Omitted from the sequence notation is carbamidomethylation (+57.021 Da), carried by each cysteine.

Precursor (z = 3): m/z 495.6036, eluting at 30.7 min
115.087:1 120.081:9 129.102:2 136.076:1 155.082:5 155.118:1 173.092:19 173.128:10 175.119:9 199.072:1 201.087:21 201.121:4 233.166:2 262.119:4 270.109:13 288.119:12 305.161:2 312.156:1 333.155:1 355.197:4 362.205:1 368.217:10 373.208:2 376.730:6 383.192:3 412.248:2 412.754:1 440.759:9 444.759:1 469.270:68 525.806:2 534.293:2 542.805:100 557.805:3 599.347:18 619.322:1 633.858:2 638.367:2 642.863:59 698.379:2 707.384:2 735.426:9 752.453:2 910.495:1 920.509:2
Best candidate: AESLFGGAPGPRAVR - 99%
Chemical formula: C65H105N21O19 | Theoretical neutral mass: 1483.7896 Da | Intensity explained: 90%
Identified fragments:
  542.805 y(11)++
  469.270 y(10)++
  642.863 y(13)++
  201.087 b(2)
  173.092 a(2)
  599.347 y(12)++
  270.109 b(3)-H2O
  288.119 b(3)
  368.217 y(7)-NH3++
  440.759 y(9)++
  175.119 y(1)
  120.081 F immonium
  735.426 y(7)-NH3
  376.730 y(7)++
  155.082 PG internal
  262.119 FGG internal
  383.192 b(4)-H2O
  633.858 y(13)-H2O++
  920.509 y(10)-NH3
  707.384 y(14)++
  698.379 y(14)-H2O++
  412.248 y(8)++
  752.453 y(7)
  534.293 y(11)-NH3++
  333.155 FGGA internal

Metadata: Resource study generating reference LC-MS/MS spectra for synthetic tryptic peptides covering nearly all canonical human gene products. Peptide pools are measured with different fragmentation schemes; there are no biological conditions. Experimental condition: run type: standard. These are HCD spectra. Sample: chemically synthesised peptides.